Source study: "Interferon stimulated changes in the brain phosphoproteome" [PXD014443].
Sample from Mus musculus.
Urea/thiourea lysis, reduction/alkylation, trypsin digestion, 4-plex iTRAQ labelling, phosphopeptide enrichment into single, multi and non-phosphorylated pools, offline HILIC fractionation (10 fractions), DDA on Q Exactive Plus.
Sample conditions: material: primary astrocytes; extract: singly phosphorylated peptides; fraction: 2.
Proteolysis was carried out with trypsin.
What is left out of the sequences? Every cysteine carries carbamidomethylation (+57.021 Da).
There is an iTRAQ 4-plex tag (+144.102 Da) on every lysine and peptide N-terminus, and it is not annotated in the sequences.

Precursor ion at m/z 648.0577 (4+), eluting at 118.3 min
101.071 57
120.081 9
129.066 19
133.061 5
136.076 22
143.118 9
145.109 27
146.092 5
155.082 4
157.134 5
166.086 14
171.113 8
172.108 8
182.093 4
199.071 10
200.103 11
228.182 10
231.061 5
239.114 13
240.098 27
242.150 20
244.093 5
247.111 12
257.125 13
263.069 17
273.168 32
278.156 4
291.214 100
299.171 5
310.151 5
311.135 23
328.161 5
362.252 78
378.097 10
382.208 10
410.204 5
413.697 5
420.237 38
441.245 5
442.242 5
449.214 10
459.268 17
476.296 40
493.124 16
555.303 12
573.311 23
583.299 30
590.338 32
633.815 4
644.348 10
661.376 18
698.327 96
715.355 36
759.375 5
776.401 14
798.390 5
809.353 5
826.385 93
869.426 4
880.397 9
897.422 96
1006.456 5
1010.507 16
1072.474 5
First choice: QFYDQALQQAVM(ox)DDDANNAK (almost certain, 99%)
Chemical formula: C104[13C]6H169N29[15N]2O39S; Mass error: -1.5 ppm; Bonds covered: 14 of 19; Protein's organism: Mus musculus; Observed mass: 2588.202 Da
Peak annotations: 291.21 -> y1 | 897.42 -> b6 | 698.33 -> b4 | 826.39 -> b5 | 362.25 -> y2 | 101.07 -> imm. Q | 476.30 -> y3 | 420.24 -> b2 | 590.34 -> y4 | 273.17 -> b1 | 583.30 -> b3 | 145.11 -> intact tag | 573.31 -> y4-NH3 | 136.08 -> imm. Y | 242.15 -> int LQ | 661.38 -> y5 | 459.27 -> y3-NH3 | 263.07 -> int M(ox)D | 1010.51 -> b7 | 493.12 -> int M(ox)DDD | 776.40 -> y6 | 257.13 -> int QQ | 247.11 -> int VM(ox) | 555.30 -> a3 | 200.10 -> int QA | 644.35 -> y5-NH3 | 378.10 -> int M(ox)DD | 120.08 -> imm. F | 880.40 -> b6-NH3 | 143.12 -> int AV-CO | 171.11 -> int AV | 172.11 -> int QA-CO | 809.35 -> b5-NH3 | 328.16 -> int QQA | 759.38 -> y6-NH3 | 299.17 -> int QAV | 1006.46 -> y8 | 798.39 -> a5 | 244.09 -> int DQ | 231.06 -> int DD | 441.25 -> int QALQ | 869.43 -> a6